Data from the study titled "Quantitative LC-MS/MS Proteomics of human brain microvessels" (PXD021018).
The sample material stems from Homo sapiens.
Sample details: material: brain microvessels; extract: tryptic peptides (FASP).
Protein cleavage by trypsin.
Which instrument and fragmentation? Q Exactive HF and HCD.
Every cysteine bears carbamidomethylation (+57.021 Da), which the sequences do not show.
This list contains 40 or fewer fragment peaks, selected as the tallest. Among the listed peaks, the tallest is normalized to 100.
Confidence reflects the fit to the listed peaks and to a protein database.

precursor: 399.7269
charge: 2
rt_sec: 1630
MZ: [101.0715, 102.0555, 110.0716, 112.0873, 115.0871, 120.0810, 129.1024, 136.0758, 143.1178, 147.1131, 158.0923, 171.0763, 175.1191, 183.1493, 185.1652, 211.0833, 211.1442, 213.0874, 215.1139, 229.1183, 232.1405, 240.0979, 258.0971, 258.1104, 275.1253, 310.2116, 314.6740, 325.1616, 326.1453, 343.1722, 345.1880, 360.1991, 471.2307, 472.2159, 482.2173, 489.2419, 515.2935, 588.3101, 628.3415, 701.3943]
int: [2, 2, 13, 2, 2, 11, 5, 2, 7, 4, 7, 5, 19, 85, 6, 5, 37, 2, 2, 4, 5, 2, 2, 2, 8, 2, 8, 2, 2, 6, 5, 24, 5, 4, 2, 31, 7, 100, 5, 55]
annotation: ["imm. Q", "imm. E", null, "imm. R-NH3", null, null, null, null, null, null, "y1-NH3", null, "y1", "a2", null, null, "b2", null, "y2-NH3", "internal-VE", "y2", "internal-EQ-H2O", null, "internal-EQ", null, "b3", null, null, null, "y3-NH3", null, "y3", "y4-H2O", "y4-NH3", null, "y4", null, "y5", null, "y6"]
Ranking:
#1 PLVEQGR, confident
Mods: none
Mass error: -0.4 ppm
Explained intensity: 79%
Bonds covered: 6 of 6
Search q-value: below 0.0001
Protein: Apolipoprotein E (APOE, P02649)
Residues: 201-207
Species: Homo sapiens
Measured neutral mass: 797.439 Da
Termini: one end was not made by the enzyme